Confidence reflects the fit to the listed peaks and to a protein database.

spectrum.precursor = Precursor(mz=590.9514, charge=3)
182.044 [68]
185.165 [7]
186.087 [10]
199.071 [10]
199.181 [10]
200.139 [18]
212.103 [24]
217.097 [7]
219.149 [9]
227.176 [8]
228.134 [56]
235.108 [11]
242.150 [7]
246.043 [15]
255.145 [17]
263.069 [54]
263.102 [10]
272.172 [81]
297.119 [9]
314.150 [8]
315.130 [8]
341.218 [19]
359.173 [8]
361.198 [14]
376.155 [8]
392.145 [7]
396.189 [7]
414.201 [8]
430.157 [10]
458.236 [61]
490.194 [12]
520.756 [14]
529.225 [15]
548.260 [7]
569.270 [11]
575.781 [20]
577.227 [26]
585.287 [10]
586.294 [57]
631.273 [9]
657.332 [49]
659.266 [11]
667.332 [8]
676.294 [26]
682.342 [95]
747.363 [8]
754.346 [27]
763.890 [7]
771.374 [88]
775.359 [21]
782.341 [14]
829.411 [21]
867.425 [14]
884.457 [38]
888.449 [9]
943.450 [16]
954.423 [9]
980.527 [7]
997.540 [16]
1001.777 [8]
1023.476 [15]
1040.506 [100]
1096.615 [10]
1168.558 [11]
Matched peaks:
- y2+, 361.198
- y4+, 585.287
- y5+, 682.342
- y6+, 829.411
- y7+, 943.450
- y8+, 1040.506
- y8++, 520.756
- y9+, 1168.558
- b2+, 263.069
- b3+, 376.155
- b4+, 490.194
- y8-NH3+, 1023.476
- y9-H2O++, 575.781
- b2-CH4SO+, 199.071
- internal-LNI, 341.218
- internal-PNF, 359.173
Sequence: DM(ox)LNIQPNFPSHWR
Confidence in the match: 99%
Could also be: nothing close
Modified residues: oxidation on M2 | Molecular formula: C79H115N23O22S | Calculated mass: 1769.8308 Da | Bond coverage: 10 of 13 | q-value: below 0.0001 | From protein: Hydrolase, haloacid dehalogenase-like family (CT1315, Q8KCU5) | Position in protein: 988-1001 | Order not fixed by the main ion series: D1-M2, S11-H12, W13-R14

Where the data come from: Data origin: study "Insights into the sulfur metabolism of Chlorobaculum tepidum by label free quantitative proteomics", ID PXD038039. The sample was obtained from Chlorobaculum tepidum TLS. Experimental condition: material: whole cell lysate; time: 20 hours post incubation. Enzyme: trypsin. Tandem mass spectra were obtained by HCD.